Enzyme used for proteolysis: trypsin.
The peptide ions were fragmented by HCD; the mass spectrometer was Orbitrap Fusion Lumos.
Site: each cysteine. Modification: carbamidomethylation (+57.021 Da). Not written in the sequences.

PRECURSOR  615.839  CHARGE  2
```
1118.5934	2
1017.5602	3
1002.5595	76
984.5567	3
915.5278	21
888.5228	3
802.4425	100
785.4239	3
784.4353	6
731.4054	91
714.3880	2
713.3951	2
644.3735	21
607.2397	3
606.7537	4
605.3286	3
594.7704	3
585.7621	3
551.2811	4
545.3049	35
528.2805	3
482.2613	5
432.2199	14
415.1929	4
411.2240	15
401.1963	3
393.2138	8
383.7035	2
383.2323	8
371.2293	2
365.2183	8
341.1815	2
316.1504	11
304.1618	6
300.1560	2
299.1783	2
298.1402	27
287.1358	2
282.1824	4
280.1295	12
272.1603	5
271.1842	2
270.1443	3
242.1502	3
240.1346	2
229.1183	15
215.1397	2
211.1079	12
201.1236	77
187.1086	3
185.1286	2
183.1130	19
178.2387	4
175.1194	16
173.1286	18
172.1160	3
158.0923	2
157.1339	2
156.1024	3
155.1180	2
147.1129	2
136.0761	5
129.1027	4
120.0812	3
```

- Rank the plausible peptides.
  EVSLASVIQER (almost certain)

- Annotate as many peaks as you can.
  y1 +R: 175.12
y2 +E: 304.16
y3 +Q: 432.22
y4 +I: 545.30
y5 +V: 644.37
y6 +S: 731.41
y7 +A: 802.44
y8 +L: 915.53
y9 +S: 1002.56
b2 +EV: 229.12
b3 +S: 316.15
y1-NH3: 158.09
y2-NH3: 287.14
y3-NH3: 415.19
y4-NH3: 528.28
y6-H2O: 713.40
y7-H2O: 784.44
y7-NH3 2+: 393.21
y9-H2O: 984.56
b2-H2O: 211.11
b3-H2O: 298.14
b4-H2O: 411.22
b5-H2O: 482.26
a2: 201.12
internal LA-CO: 157.13
internal LA: 185.13
internal VS: 187.11
internal IQ: 242.15
internal SLA: 272.16
internal VSLA: 371.23

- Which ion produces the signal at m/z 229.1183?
  m/z 229.1183 is assigned as b2, that is, the first 2 residues (EV), charge 1+.